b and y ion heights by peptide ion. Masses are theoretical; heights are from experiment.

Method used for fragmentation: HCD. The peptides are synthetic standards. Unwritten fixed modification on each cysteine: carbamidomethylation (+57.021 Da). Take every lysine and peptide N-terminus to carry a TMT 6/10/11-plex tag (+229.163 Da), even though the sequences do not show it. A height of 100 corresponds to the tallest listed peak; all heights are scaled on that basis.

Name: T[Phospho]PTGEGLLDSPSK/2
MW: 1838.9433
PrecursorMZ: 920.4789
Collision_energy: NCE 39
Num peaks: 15
376.276 35 y1
411.184 41 b1
463.308 7 y2
560.361 58 y3
647.393 100 y4
715.390 7 y12^2
762.419 21 y5
852.370 2 b6
875.504 15 y6
988.588 4 y7
1045.609 11 y8
1174.652 2 y9
1231.673 6 y10
1332.721 3 y11
1429.774 10 y12

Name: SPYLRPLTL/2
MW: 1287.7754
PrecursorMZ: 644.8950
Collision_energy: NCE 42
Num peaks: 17
132.102 7 y1
233.150 29 y2
317.202 100 b1
346.234 1 y3
414.255 4 b2
423.755 40 b5^2
443.286 19 y4
472.282 5 b6^2
528.824 6 b7^2
577.318 100 b3
579.348 9 b8^2
599.388 11 y5
690.402 35 b4
712.472 8 y6
846.503 2 b5
875.535 8 y7
972.588 49 y8

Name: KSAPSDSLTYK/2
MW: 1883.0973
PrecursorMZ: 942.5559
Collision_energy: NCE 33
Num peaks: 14
376.276 66 y1
522.808 20 b6^2
539.339 32 y2
587.428 48 b1
640.387 26 y3
674.460 24 b2
745.497 54 b3
840.503 100 y5
1044.609 92 b6
1139.615 42 y8
1210.652 17 y9
1244.725 14 b8
1297.684 25 y10
1508.836 16 b10

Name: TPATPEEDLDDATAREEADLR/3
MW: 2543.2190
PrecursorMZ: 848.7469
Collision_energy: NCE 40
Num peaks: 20
175.119 28 y1
288.203 100 y2
331.218 27 b1
403.230 1 y3
474.267 3 y4
499.308 10 b3
566.291 5 y10^2
600.355 15 b4
603.310 3 y5
623.805 4 y11^2
732.352 3 y6
737.860 2 y13^2
826.451 2 b6
924.416 1 y16^2
955.493 1 b7
972.943 1 y17^2
1070.520 4 b8
1107.511 2 y20^2
1129.019 2 b19^2
1131.575 1 y10

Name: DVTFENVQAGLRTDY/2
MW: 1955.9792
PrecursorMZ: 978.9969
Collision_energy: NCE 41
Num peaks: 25
182.081 2 y1
297.108 2 y2
345.197 100 b1
398.156 1 y3
444.266 28 b2
462.233 1 y8^2
545.313 28 b3
554.257 3 y4
667.341 2 y5
692.382 16 b4
724.362 4 y6
780.423 1 b12^2
795.400 4 y7
821.424 18 b5
888.460 3 b14^2
923.458 2 y8
935.467 21 b6
1022.527 3 y9
1034.536 6 b7
1136.569 5 y10
1162.594 2 b8
1265.612 1 y11
1290.653 1 b10
1412.680 2 y12
1513.728 1 y13

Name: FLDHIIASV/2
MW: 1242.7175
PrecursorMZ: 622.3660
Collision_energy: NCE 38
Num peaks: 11
205.118 6 y2
276.155 1 y3
371.708 100 b4^2
377.239 2 b1
428.250 19 b5^2
484.792 4 b6^2
490.323 2 b2
520.311 1 b7^2
605.350 47 b3
742.409 37 b4
855.493 3 b5

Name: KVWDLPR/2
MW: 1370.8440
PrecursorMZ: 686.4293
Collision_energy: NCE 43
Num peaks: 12
175.119 55 y1
272.172 29 y2
385.256 100 y3
494.305 77 b4^2
500.283 4 y4
550.847 4 b5^2
587.428 27 b1
599.373 3 b6^2
785.430 4 y6
872.576 3 b3
987.603 34 b4
1100.687 3 b5

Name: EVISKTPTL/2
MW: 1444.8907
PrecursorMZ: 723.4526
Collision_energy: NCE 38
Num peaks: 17
233.150 7 y2
330.202 20 y3
359.213 80 b1
431.250 7 y4
458.281 63 b2
508.331 50 b5^2
558.855 100 b6^2
571.365 50 b3
607.381 4 b7^2
657.905 35 b8^2
658.397 38 b4
788.508 12 y5
875.540 35 y6
988.624 25 y7
1015.655 6 b5
1087.692 19 y8
1116.703 6 b6

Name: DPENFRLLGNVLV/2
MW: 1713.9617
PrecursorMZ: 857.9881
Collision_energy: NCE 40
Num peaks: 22
231.170 8 y2
345.197 100 b1
442.250 3 b2
494.756 10 b6^2
551.298 1 b7^2
571.292 12 b3
607.840 2 b8^2
614.387 2 y6
636.351 3 b9^2
685.335 17 b4
693.372 28 b10^2
727.471 1 y7
742.907 7 b11^2
799.449 4 b12^2
832.404 7 b5
883.572 1 y8
1030.641 2 y9
1144.684 5 y10
1271.695 16 b9
1273.726 2 y11
1370.779 55 y12
1385.737 2 b10

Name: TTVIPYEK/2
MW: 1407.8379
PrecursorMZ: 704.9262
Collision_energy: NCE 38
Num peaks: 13
331.218 19 b1
376.276 54 y1
383.221 3 y4^2
432.266 29 b2
505.318 13 y2
531.334 70 b3
644.418 50 b4
668.382 7 y3
765.434 100 y4
878.518 16 y5
977.587 4 y6
1033.577 4 b7
1078.635 4 y7